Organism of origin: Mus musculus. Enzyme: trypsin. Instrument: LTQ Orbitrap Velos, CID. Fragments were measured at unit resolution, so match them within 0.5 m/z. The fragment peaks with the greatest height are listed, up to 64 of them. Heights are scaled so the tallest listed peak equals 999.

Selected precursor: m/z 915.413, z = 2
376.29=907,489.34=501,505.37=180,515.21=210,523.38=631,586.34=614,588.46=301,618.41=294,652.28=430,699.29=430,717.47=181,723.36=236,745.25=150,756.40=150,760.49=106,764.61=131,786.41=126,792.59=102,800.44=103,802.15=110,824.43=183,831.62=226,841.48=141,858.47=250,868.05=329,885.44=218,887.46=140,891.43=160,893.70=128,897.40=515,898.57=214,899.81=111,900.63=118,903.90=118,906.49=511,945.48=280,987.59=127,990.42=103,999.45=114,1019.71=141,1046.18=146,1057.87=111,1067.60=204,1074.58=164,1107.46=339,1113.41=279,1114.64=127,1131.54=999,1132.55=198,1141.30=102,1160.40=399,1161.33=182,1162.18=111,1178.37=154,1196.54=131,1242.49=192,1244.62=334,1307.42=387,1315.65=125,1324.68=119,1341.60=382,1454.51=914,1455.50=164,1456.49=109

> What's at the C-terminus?
Lysine [K].

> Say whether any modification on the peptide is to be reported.
Yes. Modification list: acetylation on the N-terminus, N-ethylmaleimide on C1 and a TMT 6/10/11-plex tag on K12.

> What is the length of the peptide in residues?
Residues: 12.

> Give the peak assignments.
y1 = 376.29; y2 = 523.38; y3 = 652.28; y4 = 723.36; y5 = 824.43; y7 = 1067.60; y8 = 1196.54; b8 = 1107.46; b9 = 1178.37; b10 = 1307.42; b11 = 1454.51; y2-H2O = 505.37; b3-H2O = 515.21; b5-H2O = 745.25; b9-H2O = 1160.40; precursor-H2O 2+ = 906.49; b11 13C = 1455.50

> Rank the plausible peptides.
[+42.0106]-C[+125.0477]DFTEDQTAEFK[+229.1629]
P(correct): 0.99
Other possibilities: nothing close

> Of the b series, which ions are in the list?
b8, b9, b10 and b11.